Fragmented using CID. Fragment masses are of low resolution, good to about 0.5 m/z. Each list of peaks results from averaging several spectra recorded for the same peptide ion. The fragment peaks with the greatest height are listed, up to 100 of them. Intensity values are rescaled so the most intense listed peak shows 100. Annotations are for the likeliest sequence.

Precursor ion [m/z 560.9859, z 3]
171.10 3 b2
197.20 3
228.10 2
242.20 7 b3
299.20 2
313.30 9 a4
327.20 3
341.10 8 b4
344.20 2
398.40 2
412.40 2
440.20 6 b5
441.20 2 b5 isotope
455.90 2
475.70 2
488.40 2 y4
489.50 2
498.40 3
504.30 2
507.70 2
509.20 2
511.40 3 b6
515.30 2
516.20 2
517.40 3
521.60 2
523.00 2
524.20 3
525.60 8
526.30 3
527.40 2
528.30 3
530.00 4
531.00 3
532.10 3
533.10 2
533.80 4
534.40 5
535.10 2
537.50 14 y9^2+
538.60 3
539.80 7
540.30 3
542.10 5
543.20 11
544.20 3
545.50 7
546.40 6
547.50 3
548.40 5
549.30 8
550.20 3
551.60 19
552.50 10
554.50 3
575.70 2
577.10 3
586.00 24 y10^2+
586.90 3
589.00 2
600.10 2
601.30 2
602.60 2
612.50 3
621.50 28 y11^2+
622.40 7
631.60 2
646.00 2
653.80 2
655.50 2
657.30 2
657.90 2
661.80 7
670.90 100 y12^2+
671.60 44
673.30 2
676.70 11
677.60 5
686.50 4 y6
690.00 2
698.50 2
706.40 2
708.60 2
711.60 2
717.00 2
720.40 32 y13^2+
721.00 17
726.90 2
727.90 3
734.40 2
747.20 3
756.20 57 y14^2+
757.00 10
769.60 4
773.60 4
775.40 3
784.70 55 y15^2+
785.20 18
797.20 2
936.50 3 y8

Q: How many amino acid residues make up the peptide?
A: A total of 16 residues.

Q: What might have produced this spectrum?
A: IGAVVAPHYSPTLSIR
Conf.: near certain

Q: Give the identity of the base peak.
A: That's y12^2+ at m/z 670.90, in other words the last 12 residues (VAPHYSPTLSIR), charge 2+.

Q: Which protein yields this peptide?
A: Small ribosomal subunit protein uS2m (mrp4, O13970), residues 25 to 40.